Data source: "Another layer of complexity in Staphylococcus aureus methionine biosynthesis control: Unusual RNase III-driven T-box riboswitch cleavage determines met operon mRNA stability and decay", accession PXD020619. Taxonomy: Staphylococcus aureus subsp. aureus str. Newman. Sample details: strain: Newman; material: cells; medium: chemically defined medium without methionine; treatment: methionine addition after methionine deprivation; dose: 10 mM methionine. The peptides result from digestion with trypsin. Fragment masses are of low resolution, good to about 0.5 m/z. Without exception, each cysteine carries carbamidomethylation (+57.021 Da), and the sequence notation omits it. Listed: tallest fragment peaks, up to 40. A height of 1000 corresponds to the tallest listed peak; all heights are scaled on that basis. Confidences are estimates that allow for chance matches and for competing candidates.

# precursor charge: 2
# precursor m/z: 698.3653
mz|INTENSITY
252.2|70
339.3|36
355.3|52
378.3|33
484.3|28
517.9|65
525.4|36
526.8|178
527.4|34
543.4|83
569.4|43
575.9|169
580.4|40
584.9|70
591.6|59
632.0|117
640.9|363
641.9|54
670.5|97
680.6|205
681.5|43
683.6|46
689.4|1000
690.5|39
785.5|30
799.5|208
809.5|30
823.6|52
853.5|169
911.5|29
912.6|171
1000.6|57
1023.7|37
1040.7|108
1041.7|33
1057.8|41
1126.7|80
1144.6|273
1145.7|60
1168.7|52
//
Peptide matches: {"DVETR(+10)LEFGSPK(+8)": 0.99}
Modifications: a heavy SILAC label on R5 and a heavy SILAC label on K12
Molecular formula: C48[13C]12H96N10[15N]6O21
Calculated monoisotopic mass: 1394.7161 Da
Error: -0.0 ppm
Explained intensity: 62%
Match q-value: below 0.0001
Protein: Putative universal stress protein SAV1710 (SAV1710, Q99TF3)
Position in protein: 82-93
Organism: Staphylococcus aureus
Observed mass: 1394.716 Da
Marked peaks:
- 689.4: prec-H2O(2+)
- 640.9: y11(2+)
- 1144.6: b10
- 526.8: y9(2+)
- 853.5: b7
- 632.0: y11-H2O(2+)
- 543.4: y5
- 1126.7: b10-H2O
- 252.2: y2
- 517.9: y9-H2O(2+)
- 1145.7: b10 M+1
- 591.6: y10(2+)
- 1000.6: b8
- 339.3: y3
- 525.4: y5-H2O
- 378.3: y4-H2O
- 785.5: y7